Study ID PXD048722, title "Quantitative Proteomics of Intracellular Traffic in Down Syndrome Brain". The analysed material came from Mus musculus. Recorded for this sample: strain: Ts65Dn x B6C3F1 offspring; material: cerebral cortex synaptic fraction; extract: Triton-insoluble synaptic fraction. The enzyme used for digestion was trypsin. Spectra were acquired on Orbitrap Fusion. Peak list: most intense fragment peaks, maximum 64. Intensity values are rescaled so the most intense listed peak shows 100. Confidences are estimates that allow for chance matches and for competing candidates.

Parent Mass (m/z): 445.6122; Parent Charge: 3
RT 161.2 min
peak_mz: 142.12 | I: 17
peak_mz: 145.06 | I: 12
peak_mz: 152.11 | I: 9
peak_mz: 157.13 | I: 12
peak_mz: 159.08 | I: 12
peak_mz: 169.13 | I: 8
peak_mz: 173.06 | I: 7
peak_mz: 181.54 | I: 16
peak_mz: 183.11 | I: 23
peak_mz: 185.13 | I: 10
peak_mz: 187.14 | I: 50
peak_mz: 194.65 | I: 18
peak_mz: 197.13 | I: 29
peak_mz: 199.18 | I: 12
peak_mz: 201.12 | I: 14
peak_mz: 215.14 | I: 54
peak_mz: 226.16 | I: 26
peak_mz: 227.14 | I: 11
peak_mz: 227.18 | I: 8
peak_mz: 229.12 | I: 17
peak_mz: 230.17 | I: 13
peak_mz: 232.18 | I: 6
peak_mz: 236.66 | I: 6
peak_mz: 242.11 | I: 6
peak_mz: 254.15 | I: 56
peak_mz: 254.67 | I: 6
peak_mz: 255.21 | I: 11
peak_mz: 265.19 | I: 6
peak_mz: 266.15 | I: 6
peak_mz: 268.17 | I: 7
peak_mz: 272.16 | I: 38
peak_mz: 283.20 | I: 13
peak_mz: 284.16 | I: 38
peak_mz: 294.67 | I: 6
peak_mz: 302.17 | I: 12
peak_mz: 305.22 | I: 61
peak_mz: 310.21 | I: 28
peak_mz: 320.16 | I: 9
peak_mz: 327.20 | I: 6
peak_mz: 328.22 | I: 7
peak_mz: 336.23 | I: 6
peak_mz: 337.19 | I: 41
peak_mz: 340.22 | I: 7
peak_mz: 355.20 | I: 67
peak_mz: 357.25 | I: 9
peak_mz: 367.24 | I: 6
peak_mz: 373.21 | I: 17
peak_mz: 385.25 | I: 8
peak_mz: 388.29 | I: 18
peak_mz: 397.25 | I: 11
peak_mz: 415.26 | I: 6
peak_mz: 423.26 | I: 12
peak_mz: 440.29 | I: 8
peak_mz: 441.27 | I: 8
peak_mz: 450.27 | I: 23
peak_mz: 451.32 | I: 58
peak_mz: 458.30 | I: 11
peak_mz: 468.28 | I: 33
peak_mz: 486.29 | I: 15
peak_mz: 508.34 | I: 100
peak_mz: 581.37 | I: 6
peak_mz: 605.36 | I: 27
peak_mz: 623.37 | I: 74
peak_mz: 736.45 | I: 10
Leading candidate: LTLSALLDGK[+304.2071]
How sure: weak
Close rivals: LTLSALIDGK[+304.2071] [weak]
Assignments for the first candidate:
145.06: internal DG-CO
157.13: internal AL-CO
159.08: internal SA
173.06: internal DG
183.11: internal LS-H2O
185.13: internal AL
187.14: a2
197.13: b2-H2O
199.18: internal LL-CO
201.12: internal LS
215.14: b2
226.16: y1++
227.18: internal LL
229.12: internal LD
254.15: internal LSA-H2O
254.67: y2++
272.16: internal LSA
284.16: internal TLS-H2O
302.17: internal TLS
305.22: cleaved tag
310.21: b3-H2O
328.22: b3
373.21: internal TLSA
385.25: internal LSAL
397.25: b4-H2O
415.26: b4
451.32: y1
458.30: a5
468.28: b5-H2O
486.29: b5
508.34: y2
581.37: b6-H2O
605.36: y3-H2O
623.37: y3
736.45: y4